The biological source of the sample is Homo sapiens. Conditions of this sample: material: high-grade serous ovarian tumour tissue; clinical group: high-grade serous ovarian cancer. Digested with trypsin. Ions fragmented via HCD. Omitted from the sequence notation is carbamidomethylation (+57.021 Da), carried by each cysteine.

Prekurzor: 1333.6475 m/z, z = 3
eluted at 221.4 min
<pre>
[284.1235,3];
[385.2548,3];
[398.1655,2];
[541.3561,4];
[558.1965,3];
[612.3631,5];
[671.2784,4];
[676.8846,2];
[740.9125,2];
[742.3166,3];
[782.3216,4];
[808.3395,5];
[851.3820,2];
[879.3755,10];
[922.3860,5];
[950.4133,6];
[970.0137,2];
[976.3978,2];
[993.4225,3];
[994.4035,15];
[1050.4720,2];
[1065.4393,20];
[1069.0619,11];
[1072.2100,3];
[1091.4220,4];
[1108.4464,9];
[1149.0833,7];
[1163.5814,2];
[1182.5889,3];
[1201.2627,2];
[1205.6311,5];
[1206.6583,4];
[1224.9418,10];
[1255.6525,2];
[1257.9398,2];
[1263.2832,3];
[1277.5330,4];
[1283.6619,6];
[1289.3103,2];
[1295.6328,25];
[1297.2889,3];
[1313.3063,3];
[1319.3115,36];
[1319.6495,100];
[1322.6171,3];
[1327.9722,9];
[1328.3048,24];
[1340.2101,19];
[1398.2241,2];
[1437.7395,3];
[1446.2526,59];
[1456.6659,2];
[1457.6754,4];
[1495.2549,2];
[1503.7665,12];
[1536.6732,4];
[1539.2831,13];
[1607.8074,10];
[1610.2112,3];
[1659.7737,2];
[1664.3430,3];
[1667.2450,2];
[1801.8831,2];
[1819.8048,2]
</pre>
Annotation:
385.2548 y3 +PIR
541.3561 y4 +R
612.3631 y10(2+)
676.8846 y11(2+) +E
740.9125 y12(2+) +Q
970.0137 y16(2+)
1069.0619 y18(2+) +PT
1149.0833 y19(2+) +C
1205.6311 y20(2+) +L
1283.6619 y22(2+) +GV
1340.2101 y23(2+) +L
1446.2526 y25(2+) +PD
1503.7665 y26(2+) +D
1539.2831 y27(2+) +A
1607.8074 y28(2+) +H
1664.3430 y29(2+) +L
1224.9418 y33(3+)
1263.2832 y34(3+) +D
1295.6328 y35(3+) +P
398.1655 b4
922.3860 b9
993.4225 b10 +A
1108.4464 b11 +D
1437.7395 y25-17(2+)
1495.2549 y26-17(2+)
1050.4720 b21-18(2+)
1327.9722 prec-17(3+)
284.1235 int. PDA
558.1965 int. PDAGGC
1328.3048 prec-17(3+) 13C
Top candidate: (carb)-APDAGGCLHADPDLGVLCPTGCQLQEALLQQERPIR
Posterior probability: 0.90
Error: +0.2 ppm; Matched intensity: 50%; Source protein: Fibrinogen beta chain (FGB, P02675); Organism: Homo sapiens; Precursor neutral mass: 3997.921 Da; Residues whose order the peaks leave open: G5-C7, P12-D13, G15-V16, P19-T20, G21-L24, A27-E32, P34-R36